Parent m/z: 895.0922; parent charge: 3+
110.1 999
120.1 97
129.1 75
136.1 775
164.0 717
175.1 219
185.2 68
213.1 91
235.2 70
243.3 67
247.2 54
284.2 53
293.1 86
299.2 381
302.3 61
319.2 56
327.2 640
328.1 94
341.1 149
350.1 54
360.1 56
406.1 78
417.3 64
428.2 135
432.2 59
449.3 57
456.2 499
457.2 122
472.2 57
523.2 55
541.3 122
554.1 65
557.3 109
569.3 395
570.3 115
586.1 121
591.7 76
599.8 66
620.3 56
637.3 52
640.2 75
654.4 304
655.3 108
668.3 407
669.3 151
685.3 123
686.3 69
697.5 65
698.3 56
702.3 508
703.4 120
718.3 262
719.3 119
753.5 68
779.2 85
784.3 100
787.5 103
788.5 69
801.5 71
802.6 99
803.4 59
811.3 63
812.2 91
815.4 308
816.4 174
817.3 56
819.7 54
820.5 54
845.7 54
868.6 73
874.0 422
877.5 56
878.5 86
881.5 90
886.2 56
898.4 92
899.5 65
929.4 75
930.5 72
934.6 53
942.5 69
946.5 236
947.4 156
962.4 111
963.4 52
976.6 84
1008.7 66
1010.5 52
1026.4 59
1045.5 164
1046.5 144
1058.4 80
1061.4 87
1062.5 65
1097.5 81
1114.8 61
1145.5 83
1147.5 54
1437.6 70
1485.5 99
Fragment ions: 110.1 -> immonium H, 120.1 -> immonium F, 136.1 -> immonium Y, 164.0 -> b1, 175.1 -> y1, 299.2 -> a2, 327.2 -> b2, 417.3 -> y3, 428.2 -> a3, 456.2 -> b3, 457.2 -> b3 isotope, 541.3 -> a4, 569.3 -> b4, 570.3 -> b4 isotope, 599.8 -> b9 2+, 637.3 -> y11 2+, 668.3 -> b5, 669.3 -> b5 isotope, 685.3 -> y6-NH3, 686.3 -> y6-NH3 isotope, 702.3 -> y6, 703.4 -> y6 isotope, 784.3 -> y7-NH3, 801.5 -> y7, 812.2 -> y14 2+, 815.4 -> b6, 816.4 -> b6 isotope, 929.4 -> y8, 962.4 -> b7, 963.4 -> b7 isotope, 1058.4 -> y9, 1061.4 -> b8, 1062.5 -> b8 isotope, 1114.8 -> y19 2+, 1145.5 -> y10
Assignment: [Delta:H(2)C(2)]-HYEIVFM[Oxidation]VHPDQSEQVPGMIER
Match probability: 90%
Calculated monoisotopic mass: 2682.2570 Da | Intensity explained: 58% | Measured neutral mass: 2682.255 Da | Residues whose order the peaks leave open: P10-D11, P17-M19, I20-E21

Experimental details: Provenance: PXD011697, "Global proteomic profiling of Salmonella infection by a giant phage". The sample originates from Salmonella phage SPN3US. Cleavage enzyme: trypsin. Run on Orbitrap Fusion Lumos. Expect fragment mass errors of up to 0.5 m/z.